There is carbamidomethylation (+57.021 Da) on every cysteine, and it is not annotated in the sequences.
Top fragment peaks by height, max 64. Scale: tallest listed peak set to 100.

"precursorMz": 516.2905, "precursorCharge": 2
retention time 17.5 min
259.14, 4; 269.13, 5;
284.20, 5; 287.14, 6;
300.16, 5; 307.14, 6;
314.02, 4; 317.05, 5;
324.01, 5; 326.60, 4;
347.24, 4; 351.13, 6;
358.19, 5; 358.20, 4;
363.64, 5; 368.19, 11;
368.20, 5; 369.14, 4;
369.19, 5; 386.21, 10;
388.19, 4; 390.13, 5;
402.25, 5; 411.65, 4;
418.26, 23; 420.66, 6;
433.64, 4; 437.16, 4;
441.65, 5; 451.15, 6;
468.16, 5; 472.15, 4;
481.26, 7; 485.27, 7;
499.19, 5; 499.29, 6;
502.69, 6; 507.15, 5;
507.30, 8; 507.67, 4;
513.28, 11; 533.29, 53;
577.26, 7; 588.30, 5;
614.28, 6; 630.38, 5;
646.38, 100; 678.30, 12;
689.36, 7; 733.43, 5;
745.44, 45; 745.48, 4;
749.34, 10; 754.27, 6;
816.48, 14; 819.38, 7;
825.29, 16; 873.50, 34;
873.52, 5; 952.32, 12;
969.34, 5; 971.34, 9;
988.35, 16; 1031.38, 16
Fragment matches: 347.24 -> y3; 418.26 -> y4; 533.29 -> y5; 646.38 -> y6; 745.44 -> y7; 816.48 -> y8; 873.50 -> y9; 287.14 -> b4; 386.21 -> b5; 499.29 -> b6; 269.13 -> b4-H2O; 368.19 -> b5-H2O; 284.20 -> internal AVI; 300.16 -> internal IN[Deamidated]A
Candidate sequences:
* GTGAVIN[Deamidated]AVTK: 0.99
Elemental formula: C44H78N12O16; Precursor mass error: +0.6 ppm; Bonds covered: 7 of 10; Protein: OAR protein (CCNA_00974, A0A0H3C6X0); Species: Caulobacter vibrioides; Precursor neutral mass: 1030.566 Da; Order not fixed by the main ion series: G1-T2, V9-K11

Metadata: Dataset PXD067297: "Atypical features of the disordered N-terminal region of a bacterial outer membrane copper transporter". Organism(s): Caulobacter vibrioides NA1000. Recorded for this sample: strain: NA1000; medium: PYE. The digestion used trypsin. Analysis was carried out on timsTOF Pro.